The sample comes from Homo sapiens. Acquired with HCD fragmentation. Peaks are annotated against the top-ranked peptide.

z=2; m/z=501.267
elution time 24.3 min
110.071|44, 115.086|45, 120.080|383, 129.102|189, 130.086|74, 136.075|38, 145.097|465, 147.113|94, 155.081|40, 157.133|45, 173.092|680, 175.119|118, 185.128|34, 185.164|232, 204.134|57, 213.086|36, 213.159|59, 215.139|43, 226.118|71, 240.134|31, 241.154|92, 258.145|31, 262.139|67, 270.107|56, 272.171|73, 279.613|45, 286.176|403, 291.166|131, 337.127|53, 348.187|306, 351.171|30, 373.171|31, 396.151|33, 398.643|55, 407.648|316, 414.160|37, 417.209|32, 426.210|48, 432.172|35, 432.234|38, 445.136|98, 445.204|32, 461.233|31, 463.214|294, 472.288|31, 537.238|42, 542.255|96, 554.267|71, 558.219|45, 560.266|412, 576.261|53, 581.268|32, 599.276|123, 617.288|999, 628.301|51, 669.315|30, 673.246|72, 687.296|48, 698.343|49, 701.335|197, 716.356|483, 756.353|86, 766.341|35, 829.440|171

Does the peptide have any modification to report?
Affirmative: deamidation on N7.

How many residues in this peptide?
Residues: 11.

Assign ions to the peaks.
147.113,y1+
204.134,y2+
291.166,y3+
348.187,y4+
463.214,y5+
560.266,y6+
617.288,y7+
716.356,y8+
829.440,y9+
173.092,b2+
286.176,b3+
129.102,y1-H2O+
130.086,y1-NH3+
445.204,y5-H2O+
542.255,y6-H2O+
599.276,y7-H2O+
698.343,y8-H2O+
155.081,b2-H2O+
145.097,a2+
157.133,internal-AL-CO
185.128,internal-AL
185.164,internal-LV-CO
213.086,internal-PN(deam)
213.159,internal-LV
270.107,internal-GPN(deam)
414.160,internal-PN(deam)GSG

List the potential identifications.
TALVGPN(deam)GSGK (0.99)

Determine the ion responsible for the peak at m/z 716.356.
Ion y8+ is the peak at m/z 716.356: the last 8 residues (VGPNGSGK), charge 1+.

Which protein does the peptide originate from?
Antigen peptide transporter 1 (TAP1, Q03518), residues 534 to 544 (other genes whose proteins hold it: 1).

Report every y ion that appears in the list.
y1, y2, y3, y4, y5, y6, y7, y8 and y9.

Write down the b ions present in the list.
b2 and b3.